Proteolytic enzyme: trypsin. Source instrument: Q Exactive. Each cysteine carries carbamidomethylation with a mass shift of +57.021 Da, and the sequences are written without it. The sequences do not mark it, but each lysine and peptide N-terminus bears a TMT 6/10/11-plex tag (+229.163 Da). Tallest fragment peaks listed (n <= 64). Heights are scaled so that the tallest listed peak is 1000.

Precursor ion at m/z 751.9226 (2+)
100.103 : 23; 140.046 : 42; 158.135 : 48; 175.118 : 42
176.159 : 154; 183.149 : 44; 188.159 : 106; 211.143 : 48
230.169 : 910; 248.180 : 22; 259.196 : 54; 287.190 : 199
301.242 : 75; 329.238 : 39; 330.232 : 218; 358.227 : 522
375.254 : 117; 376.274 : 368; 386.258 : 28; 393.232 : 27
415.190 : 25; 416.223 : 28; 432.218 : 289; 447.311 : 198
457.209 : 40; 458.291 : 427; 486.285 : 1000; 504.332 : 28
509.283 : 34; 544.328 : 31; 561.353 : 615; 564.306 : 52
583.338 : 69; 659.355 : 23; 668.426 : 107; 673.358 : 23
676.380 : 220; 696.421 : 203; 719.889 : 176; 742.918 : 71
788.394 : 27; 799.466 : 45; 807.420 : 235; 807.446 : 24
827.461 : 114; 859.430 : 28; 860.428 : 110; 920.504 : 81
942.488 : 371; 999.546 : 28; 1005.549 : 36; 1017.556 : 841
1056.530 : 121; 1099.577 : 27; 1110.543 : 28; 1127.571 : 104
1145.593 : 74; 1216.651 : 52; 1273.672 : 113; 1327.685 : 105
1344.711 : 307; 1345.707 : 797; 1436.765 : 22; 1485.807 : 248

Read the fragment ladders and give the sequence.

The neutral mass of the precursor (m/z 751.9226, 2+) is 1501.831 Da.

y series, reading in from the C-terminus, initial value water plus a proton (19.018):
y1 376.274: +357.256 = K(+229.16)
y2 447.311: +71.037 = A
y3 561.353: +114.042 = N
y4 676.380: +115.027 = D
y5 807.420: +131.040 = M
y6 920.504: +113.084 = L/I
y7 1017.556: +97.052 = P
y9 1216.651: +199.095 = a gap consistent with A + Q
Gap between the last y ion and the whole peptide (MH+): 286.19 = G with the terminal +229.16

b series (read from the N-terminus; start 1.007, a proton):
b1 287.190: +286.183 = G with the terminal +229.16
b2 358.227: +71.037 = A
b3 486.285: +128.058 = Q
b4 583.338: +97.053 = P
b5 696.421: +113.083 = L/I
b6 827.461: +131.040 = M
b7 942.488: +115.027 = D
b8 1056.530: +114.042 = N
b9 1127.571: +71.041 = A
Last b -> MH+ - H2O (whole peptide): 357.26 = K(+229.16)

Record: peptide GAQPLMDNAK, matched; mass 1501.833 Da, calculated. Telling L from I takes more than these masses.

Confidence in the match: near certain, 99%
Fragment annotation: 183.149 -> internal-PL-CO, 211.143 -> internal-PL, 230.169 -> whole tag, 259.196 -> a1, 287.190 -> b1, 330.232 -> a2, 358.227 -> b2, 376.274 -> y1, 447.311 -> y2, 457.209 -> internal-PLMD, 458.291 -> a3, 486.285 -> b3, 509.283 -> y7++, 544.328 -> y3-NH3, 561.353 -> y3, 564.306 -> y8-H2O++, 583.338 -> b4, 659.355 -> y4-NH3, 668.426 -> a5, 676.380 -> y4, 696.421 -> b5, 742.918 -> prec-H2O++, 799.466 -> a6, 807.420 -> y5, 827.461 -> b6, 920.504 -> y6, 942.488 -> b7, 999.546 -> y7-H2O, 1017.556 -> y7, 1056.530 -> b8, 1099.577 -> a9, 1110.543 -> b9-NH3, 1127.571 -> b9, 1216.651 -> y9